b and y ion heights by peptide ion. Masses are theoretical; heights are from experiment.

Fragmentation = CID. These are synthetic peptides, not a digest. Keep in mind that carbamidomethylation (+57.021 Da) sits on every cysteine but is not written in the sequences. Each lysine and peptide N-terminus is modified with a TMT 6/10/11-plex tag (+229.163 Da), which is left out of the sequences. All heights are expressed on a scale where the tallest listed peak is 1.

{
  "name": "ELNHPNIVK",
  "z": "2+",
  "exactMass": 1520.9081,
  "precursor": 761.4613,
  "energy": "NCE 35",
  "msms": [[1163.710,0.07,"y8"],[1146.647,0.14,"b8"],[1050.626,0.11,"y7"],[1047.578,0.09,"b7"],[936.583,0.10,"y6"],[934.494,0.05,"b6"],[799.524,1.00,"y5"],[723.399,0.66,"b4"],[702.471,0.07,"y4"],[588.428,0.08,"y3"],[586.340,0.34,"b3"],[582.359,0.04,"y8(2+)"],[573.827,0.03,"b8(2+)"],[525.817,0.04,"y7(2+)"],[524.293,0.03,"b7(2+)"],[475.344,0.13,"y2"],[472.297,0.08,"b2"],[468.795,0.02,"y6(2+)"],[467.751,0.01,"b6(2+)"],[376.276,0.26,"y1"],[359.213,0.14,"b1"]]
}

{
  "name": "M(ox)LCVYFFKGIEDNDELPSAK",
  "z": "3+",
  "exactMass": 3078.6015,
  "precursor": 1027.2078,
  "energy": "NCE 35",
  "msms": [[1733.952,0.01,"b10"],[1620.868,0.01,"b9"],[1563.847,0.01,"b8"],[1516.769,0.07,"y12"],[1459.748,0.01,"y11"],[1352.674,0.15,"b19(2+)"],[1352.209,0.06,"y19(2+)"],[1346.664,0.06,"y10"],[1317.155,0.01,"b18(2+)"],[1295.667,0.07,"y18(2+)"],[1273.639,0.01,"b17(2+)"],[1225.113,0.21,"b16(2+)"],[1217.621,0.07,"y9"],[1215.651,0.05,"y17(2+)"],[1206.589,0.02,"b7"],[1168.571,0.09,"b15(2+)"],[1166.117,0.15,"y16(2+)"],[1104.049,0.21,"b14(2+)"],[1102.594,0.25,"y8"],[1084.586,0.07,"y15(2+)"],[1059.521,0.01,"b6"],[1046.536,0.05,"b13(2+)"],[1011.051,0.10,"y14(2+)"],[989.515,0.36,"b12(2+)"],[988.551,0.05,"y7"],[937.517,1.00,"y13(2+)"],[932.001,0.19,"b11(2+)"],[912.452,0.09,"b5"],[873.524,0.19,"y6"],[867.480,0.07,"b10(2+)"],[810.938,0.05,"b9(2+)"],[782.427,0.07,"b8(2+)"],[758.888,0.01,"y12(2+)"],[749.389,0.05,"b4"],[744.482,0.10,"y5"],[730.378,0.04,"y11(2+)"],[673.836,0.02,"y10(2+)"],[650.320,0.02,"b3"],[631.398,0.33,"y4"],[609.314,0.01,"y9(2+)"],[534.345,0.01,"y3"],[490.290,0.01,"b2"],[447.313,0.02,"y2"],[377.206,0.02,"b1"],[376.276,0.16,"y1"],[372.744,0.01,"y5(2+)"]]
}

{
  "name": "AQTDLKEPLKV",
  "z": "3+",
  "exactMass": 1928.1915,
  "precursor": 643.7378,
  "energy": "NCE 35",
  "msms": [[1454.862,0.01,"b9"],[1244.725,0.05,"b7"],[1171.781,0.01,"y6"],[1115.682,0.02,"b6"],[814.524,0.36,"y5"],[758.425,0.08,"b5"],[750.974,0.17,"y9(2+)"],[727.935,0.17,"b9(2+)"],[700.450,0.09,"y8(2+)"],[685.481,1.00,"y4"],[671.393,0.05,"b8(2+)"],[645.341,0.45,"b4"],[642.936,0.02,"y7(2+)"],[622.866,0.67,"b7(2+)"],[588.428,0.05,"y3"],[586.394,0.23,"y6(2+)"],[558.345,0.34,"b6(2+)"],[530.314,0.12,"b3"],[475.344,0.17,"y2"],[429.266,0.16,"b2"],[343.244,0.01,"y4(2+)"],[301.207,0.17,"b1"]]
}

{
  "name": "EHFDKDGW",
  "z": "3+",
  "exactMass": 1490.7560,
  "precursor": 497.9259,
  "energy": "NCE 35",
  "msms": [[996.499,0.04,"y6"],[849.430,0.32,"y5"],[758.367,0.07,"b4"],[734.403,0.29,"y4"],[644.340,1.00,"b7(2+)"],[643.340,0.11,"b3"],[615.830,0.64,"b6(2+)"],[567.282,0.11,"y7(2+)"],[558.316,0.39,"b5(2+)"],[379.687,1.00,"b4(2+)"],[377.146,0.04,"y3"],[359.213,0.71,"b1"],[322.174,0.21,"b3(2+)"],[262.119,0.18,"y2"],[248.639,0.29,"b2(2+)"],[205.097,0.14,"y1"]]
}